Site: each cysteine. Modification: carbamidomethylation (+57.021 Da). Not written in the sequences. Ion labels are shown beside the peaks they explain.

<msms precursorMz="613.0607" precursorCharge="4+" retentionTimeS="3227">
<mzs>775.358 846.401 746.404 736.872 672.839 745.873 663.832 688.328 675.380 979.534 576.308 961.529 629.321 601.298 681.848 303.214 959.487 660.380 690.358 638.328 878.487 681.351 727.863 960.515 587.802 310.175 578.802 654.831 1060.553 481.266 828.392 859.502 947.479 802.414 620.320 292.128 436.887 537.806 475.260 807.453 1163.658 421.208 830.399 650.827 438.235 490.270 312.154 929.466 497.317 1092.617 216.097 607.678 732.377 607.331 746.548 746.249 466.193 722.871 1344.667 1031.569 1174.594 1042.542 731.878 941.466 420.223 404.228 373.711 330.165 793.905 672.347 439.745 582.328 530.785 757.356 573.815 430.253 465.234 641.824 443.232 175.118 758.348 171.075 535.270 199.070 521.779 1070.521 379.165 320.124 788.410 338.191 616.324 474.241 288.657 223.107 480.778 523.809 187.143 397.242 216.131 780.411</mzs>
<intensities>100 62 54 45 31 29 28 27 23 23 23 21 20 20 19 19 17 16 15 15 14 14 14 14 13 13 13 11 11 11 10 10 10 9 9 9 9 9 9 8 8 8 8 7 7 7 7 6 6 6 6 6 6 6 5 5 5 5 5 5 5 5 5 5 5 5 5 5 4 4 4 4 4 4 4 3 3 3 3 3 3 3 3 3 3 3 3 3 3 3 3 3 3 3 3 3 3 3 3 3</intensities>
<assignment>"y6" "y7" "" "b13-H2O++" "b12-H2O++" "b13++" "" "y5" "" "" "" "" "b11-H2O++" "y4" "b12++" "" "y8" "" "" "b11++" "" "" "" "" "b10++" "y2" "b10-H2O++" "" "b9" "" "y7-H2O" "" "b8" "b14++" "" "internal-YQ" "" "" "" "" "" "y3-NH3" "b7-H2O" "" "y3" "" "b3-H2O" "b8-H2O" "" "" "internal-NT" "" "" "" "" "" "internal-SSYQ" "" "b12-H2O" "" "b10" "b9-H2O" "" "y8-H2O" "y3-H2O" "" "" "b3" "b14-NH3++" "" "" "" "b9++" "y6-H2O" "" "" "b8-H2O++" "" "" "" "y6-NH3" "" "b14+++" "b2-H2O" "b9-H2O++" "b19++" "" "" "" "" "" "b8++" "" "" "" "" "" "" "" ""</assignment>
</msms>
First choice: ESLIMHHVLNTSQLASSYQYK, probability 99%
Formula: C108H169N29O34S
Precursor error: +1.2 ppm
Explained intensity: 53%
Bond coverage: 13 of 20
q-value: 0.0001
Measured neutral mass: 2448.214 Da
Order taken from the database: E1-L3, I4-V8, Y20-K21
Probably co-isolated: RVIQYFATIAATGDLAK, charge 3, m/z 613.35; its peaks: b4 497.317, b5 660.380, y8 746.404, b6 807.453, b7 878.487, b8 979.534, y11 1031.569, b9 1092.617, b10 1163.658

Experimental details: Sample source (organism): Mus musculus. Recorded for this sample: material: tibialis anterior muscle (pooled); extract: diGly (K-ε-GG) ubiquitin remnant peptide enrichment. For digestion, trypsin was used. Fragmentation was carried out by HCD, with Orbitrap Fusion Lumos as the instrument.